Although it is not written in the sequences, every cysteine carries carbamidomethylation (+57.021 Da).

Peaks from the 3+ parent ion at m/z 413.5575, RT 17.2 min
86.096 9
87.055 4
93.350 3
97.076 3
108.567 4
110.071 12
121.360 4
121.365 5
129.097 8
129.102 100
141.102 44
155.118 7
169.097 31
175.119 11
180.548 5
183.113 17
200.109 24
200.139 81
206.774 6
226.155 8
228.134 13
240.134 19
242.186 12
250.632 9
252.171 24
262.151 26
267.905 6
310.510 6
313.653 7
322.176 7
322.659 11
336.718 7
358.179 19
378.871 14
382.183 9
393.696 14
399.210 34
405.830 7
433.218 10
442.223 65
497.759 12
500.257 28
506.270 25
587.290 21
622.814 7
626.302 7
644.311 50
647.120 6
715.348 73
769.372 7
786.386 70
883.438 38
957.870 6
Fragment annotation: y(1) (175.119) | y(2) (262.151) | y(3) (399.210) | y(3)^2 (200.109) | y(4) (500.257) | y(4)^2 (250.632) | y(5) (587.290) | y(6) (644.311) | y(6)^2 (322.659) | y(7) (715.348) | y(7)^2 (358.179) | y(8) (786.386) | y(8)^2 (393.696) | y(9) (883.438) | y(9)^2 (442.223) | y(10)^2 (506.270) | b(2) (228.134) | y(3)-NH3 (382.183) | y(6)-H2O (626.302) | y(6)-H2O^2 (313.653) | y(9)-H2O^2 (433.218) | y(10)-NH3^2 (497.759) | a(1) (87.055) | a(2) (200.139) | int. PA-CO (141.102) | int. PA (169.097) | int. KP (226.155) | int. PAA (240.134) | int. LK (242.186) | immonium L/I (86.096) | immonium H (110.071)
Best match: NLKPAAGSTHSR 0.99
Mods: none; Elemental formula: C51H87N19O17; Monoisotopic mass: 1237.6527 Da; Error: -1.7 ppm; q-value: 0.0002; Protein: Large ribosomal subunit protein uL15 (rplO, A0A2M8M884); Location: 5-16; Species: Prevotella intermedia

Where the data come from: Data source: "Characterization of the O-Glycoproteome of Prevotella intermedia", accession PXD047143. organism=Prevotella intermedia ATCC 25611 = DSM 20706. Sample details: strain: ATCC 25611. Proteins were subjected to digestion with trypsin. MS/MS acquired on Orbitrap Fusion Lumos.